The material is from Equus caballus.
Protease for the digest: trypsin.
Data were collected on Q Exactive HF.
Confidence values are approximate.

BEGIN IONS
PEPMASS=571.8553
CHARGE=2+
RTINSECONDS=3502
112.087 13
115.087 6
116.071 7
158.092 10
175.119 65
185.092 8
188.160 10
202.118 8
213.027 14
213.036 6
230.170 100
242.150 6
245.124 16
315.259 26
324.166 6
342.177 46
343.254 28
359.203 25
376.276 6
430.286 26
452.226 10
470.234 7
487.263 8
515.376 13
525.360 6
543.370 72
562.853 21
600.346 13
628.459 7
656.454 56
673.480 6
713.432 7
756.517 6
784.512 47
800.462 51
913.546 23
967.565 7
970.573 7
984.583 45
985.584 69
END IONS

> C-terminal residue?
Arginine (R)

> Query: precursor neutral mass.
The value is 1141.696 Da, the product of (m/z − 1.00728) and 2.

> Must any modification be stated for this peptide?
Yes, namely a TMT 6/10/11-plex tag on the N-terminus.

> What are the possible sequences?
(+229.16)-LSLIQPSR
Posterior probability: 0.99
Also possible: none close

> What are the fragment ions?
R-17 immonium	112.09
y1-17	158.09
y1	175.12
int(PS)	185.09
tag ion	230.17
int(IQ)	242.15
y2-17	245.12
a1	315.26
y3-17	342.18
b1	343.25
y3	359.20
b2	430.29
y4-17	470.23
y4	487.26
a3	515.38
b3-18	525.36
b3	543.37
precursor-18(2+)	562.85
y5	600.35
a4	628.46
b4	656.45
y6	713.43
a5	756.52
b5	784.51
y7	800.46

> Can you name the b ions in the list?
b1, b2, b3, b4 and b5.

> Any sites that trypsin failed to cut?
Missed cleavages: none.

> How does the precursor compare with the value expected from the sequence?
Compared with the calculated m/z (571.8584), the error amounts to -5.4 ppm.

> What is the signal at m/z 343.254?
Identity of m/z 343.254: b1 - the first residue (L), charge 1+.